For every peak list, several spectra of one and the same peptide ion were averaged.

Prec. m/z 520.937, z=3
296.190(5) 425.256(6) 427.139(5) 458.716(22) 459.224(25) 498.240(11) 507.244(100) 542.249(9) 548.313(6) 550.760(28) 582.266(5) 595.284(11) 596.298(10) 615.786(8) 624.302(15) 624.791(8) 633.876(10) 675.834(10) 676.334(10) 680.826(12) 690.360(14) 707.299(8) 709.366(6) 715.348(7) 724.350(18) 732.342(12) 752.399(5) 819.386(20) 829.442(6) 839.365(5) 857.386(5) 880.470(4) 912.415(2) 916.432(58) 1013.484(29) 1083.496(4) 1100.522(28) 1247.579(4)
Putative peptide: ISLFSPPSHSWFR
Assignment confidence: 0.99
Molecular formula: C75H105N19O18
Cleavages seen: 9 of 12
Order not fixed by the main ion series: S10-R13
Assigned peaks: 507.244 y8++ | 916.432 y7 | 1013.484 y8 | 550.760 y9++ | 1100.522 y9 | 459.224 y7++ 13C | 458.716 y7++ | 819.386 y6 | 724.350 y12++ | 624.302 y10++ | 732.342 y5 | 680.826 y11++ | 595.284 y4 | 498.240 y8-H2O++ | 542.249 y9-NH3++ | 615.786 y10-NH3++ | 715.348 y5-NH3 | 548.313 b5 | 829.442 b8 | 296.190 b3-H2O | 1083.496 y9-NH3 | 1247.579 y10

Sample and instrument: Source species: Zea mays. Fragmentation technique: CID.